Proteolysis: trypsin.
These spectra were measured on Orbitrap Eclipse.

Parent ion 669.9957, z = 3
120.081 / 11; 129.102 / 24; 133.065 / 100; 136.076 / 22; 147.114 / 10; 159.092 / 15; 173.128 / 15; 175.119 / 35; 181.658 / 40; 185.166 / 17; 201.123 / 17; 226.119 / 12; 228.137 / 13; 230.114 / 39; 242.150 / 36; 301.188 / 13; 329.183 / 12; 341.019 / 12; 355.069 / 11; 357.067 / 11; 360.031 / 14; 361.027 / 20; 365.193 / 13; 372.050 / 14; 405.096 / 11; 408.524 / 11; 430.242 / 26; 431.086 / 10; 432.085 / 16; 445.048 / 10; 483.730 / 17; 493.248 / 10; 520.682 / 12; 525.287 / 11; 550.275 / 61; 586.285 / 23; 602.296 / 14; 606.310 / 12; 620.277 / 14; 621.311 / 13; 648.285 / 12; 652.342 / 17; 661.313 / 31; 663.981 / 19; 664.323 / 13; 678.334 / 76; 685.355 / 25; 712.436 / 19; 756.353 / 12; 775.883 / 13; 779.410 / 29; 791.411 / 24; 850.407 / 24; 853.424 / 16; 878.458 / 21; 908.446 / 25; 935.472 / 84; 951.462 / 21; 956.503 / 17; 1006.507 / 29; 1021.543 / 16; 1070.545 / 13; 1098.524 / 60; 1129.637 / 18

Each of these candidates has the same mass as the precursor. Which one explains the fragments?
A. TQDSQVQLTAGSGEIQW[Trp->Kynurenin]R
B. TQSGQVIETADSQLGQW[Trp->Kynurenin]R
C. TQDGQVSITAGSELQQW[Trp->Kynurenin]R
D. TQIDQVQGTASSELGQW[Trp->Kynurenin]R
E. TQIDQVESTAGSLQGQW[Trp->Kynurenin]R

Pick E, TQIDQVESTAGSLQGQW[Trp->Kynurenin]R. b and y ions that find a matching peak: 4 for A, 7 for B, 5 for C, 9 for D and 13 for E.

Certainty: 90%
Marked peaks: imm(W) (159.092) | y1 (175.119) | b2 (230.114) | internal SLQ (329.183) | y2 (365.193) | y3 (493.248) | y4 (550.275) | b5 (586.285) | y5-NH3 (661.313) | p-NH3 3+ (664.323) | y5 (678.334) | b6 (685.355) | y14 2+ (775.883) | y6 (791.411) | y7 (878.458) | y8 (935.472) | y9 (1006.507)